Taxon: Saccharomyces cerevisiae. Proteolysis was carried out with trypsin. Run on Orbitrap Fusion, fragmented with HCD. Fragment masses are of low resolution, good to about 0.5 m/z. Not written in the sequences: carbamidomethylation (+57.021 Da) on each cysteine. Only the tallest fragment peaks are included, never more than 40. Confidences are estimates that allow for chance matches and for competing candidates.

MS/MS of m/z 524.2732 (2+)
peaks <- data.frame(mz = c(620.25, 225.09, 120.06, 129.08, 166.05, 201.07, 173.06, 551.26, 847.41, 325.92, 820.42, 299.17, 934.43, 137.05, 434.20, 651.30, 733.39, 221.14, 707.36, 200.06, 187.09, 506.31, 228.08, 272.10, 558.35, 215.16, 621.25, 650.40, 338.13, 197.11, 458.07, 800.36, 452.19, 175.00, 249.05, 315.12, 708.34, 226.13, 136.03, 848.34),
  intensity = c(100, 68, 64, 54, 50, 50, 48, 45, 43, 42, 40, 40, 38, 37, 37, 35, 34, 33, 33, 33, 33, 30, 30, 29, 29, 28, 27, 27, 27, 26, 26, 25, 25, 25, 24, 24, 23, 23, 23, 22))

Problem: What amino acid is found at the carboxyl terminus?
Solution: Residue: arginine (R).

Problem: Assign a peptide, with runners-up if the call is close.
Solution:
1) LSNIWMQR - 99%

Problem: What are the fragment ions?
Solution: a(2) (173.06); y(1) (175.00); b(2) (201.07); b(3) (315.12); y(3) (434.20); y(4) (620.25); y(4) isotope (621.25); y(5) (733.39); y(6) (847.41); y(6) isotope (848.34); y(7) (934.43)